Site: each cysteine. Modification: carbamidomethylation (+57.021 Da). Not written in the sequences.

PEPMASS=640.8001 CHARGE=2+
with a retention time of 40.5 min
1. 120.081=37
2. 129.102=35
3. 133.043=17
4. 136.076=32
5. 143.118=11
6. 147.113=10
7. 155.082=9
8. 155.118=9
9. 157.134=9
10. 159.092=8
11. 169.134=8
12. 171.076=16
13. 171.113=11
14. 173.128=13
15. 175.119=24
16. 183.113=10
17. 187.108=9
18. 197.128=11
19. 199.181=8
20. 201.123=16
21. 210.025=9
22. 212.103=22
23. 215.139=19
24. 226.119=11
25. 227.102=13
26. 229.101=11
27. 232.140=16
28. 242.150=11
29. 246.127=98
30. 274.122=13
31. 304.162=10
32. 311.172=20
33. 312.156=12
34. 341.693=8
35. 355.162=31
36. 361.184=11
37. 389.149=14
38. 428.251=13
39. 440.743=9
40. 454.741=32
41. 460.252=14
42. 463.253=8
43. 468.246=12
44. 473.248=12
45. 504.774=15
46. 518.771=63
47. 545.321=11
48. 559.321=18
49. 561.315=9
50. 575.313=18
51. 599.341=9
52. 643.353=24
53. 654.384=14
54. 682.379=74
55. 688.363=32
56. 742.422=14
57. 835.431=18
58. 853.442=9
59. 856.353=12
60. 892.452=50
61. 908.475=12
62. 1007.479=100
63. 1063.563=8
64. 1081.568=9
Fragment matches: [(175.119, "y1"), (232.140, "y2"), (361.184, "y3"), (460.252, "y4"), (559.321, "y5"), (688.363, "y6"), (835.431, "y7"), (892.452, "y8"), (1007.479, "y9"), (274.122, "b2"), (389.149, "b3"), (133.043, "a1"), (246.127, "a2"), (120.081, "Imm-F")]
Sequence: CLDGFEVVEGR [confident]
Precursor error: -0.8 ppm; Bond coverage: 9 of 10; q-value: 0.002; Protein: Complement C1s subcomponent (C1S, P09871); Protein positions: 321-331; Neutral mass: 1279.586 Da; Specificity: one end was not made by the enzyme; Order taken from the database: C1-L2

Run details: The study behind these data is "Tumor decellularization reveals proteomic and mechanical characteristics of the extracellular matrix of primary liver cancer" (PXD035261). Taxonomy: Homo sapiens. The protease here was trypsin. Recorded with HCD fragmentation (instrument: Orbitrap Fusion Lumos).